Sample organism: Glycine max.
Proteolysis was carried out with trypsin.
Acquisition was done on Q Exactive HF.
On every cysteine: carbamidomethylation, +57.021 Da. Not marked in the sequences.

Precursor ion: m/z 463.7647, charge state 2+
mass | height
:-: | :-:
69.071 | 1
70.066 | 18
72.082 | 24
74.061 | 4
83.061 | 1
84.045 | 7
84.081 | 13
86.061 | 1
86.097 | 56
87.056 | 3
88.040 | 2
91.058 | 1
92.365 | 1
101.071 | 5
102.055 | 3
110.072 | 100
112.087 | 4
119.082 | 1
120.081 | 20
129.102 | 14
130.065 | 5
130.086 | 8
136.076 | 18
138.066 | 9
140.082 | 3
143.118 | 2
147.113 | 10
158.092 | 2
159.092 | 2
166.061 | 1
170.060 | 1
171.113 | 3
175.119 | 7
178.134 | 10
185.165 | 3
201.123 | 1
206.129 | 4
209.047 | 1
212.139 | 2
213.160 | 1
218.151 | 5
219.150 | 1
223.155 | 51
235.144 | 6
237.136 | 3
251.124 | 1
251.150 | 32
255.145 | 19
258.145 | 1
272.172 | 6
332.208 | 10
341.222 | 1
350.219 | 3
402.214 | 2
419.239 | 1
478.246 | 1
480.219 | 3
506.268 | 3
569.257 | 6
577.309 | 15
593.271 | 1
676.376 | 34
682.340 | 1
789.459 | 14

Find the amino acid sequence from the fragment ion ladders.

Precursor at m/z 463.7647 and 2+, hence neutral mass 925.515 Da.

y ions, from the C-terminus, starting at water plus a proton (19.018):
y1 175.119: +156.101 = R
y2 272.172: +97.053 = P
y3 419.239: +147.067 = F
y4 506.268: +87.029 = S
y5 577.309: +71.041 = A
y6 676.376: +99.067 = V
y7 789.459: +113.083 = L/I
End of the y ladder to MH+: 137.06 = H

The b series goes from the N-terminus, and its starting value is a proton (1.007):
b2 251.150: +250.143 = possibly H + L/I
b3 350.219: +99.069 = V

The match is HLVASFPR (calculated mass 925.513 Da). The masses do not tell L from I, so that choice is not read from the ladders.

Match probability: 99%
Fragment annotation: 110.072 is imm H; 86.097 is imm L/I; 223.155 is a2; 676.376 is y6; 251.150 is b2; 72.082 is imm V; 120.081 is imm F; 255.145 is y2-NH3; 70.066 is imm P; 577.309 is y5; 789.459 is y7; 332.208 is b3-H2O; 175.119 is y1; 272.172 is y2; 112.087 is imm R-NH3; 185.165 is int. LV-CO; 506.268 is y4; 171.113 is int. VA; 350.219 is b3; 402.214 is y3-NH3; 143.118 is int. VA-CO; 158.092 is y1-NH3; 213.160 is int. LV; 419.239 is y3; 258.145 is int. VAS